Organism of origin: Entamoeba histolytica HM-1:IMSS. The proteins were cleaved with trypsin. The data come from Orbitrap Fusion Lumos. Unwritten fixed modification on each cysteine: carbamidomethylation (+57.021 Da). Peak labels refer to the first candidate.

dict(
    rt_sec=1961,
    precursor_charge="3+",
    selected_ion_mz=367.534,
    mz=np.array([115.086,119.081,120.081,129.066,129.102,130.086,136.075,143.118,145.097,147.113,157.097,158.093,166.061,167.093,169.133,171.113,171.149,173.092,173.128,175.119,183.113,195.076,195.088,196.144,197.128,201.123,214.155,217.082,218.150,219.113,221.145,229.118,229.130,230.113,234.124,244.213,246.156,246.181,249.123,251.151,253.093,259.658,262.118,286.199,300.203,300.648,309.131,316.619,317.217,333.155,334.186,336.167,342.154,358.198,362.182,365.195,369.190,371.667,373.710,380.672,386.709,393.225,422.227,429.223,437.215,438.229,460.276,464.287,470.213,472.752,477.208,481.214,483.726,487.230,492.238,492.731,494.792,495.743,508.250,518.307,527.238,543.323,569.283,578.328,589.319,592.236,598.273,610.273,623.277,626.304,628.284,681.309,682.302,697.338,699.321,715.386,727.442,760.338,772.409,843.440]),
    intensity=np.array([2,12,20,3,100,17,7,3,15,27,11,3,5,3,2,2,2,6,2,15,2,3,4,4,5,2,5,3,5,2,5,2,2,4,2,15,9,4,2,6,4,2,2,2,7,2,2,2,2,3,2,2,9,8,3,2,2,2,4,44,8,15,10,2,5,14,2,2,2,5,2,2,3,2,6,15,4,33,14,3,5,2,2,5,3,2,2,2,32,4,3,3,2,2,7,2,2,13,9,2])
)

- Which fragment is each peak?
  147.11 is y_1+; 246.18 is y_2+; 317.22 is y_3+; 464.29 is y_4+; 578.33 is y_5+; 715.39 is y_6+; 358.20 is y_6++; 772.41 is y_7+; 386.71 is y_7++; 843.44 is y_8+; 422.23 is y_8++; 472.75 is y_9++; 157.10 is b_2+; 130.09 is y_1-NH3+; 129.10 is a_2+; 309.13 is int GHN; 333.16 is int NFA; 470.21 is int HNFA; 120.08 is immonium F

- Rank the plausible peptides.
  GVTAGHNFAVK
Match probability: 0.99
Next best: none in contention
Apparently also in the isolation window: TQIHDDFAR [z=3] - 175.12 is y_1+; 230.11 is b_2+; 246.16 is y_2+; 393.23 is y_3+; 508.25 is y_4+; 623.28 is y_5+; 760.34 is y_6+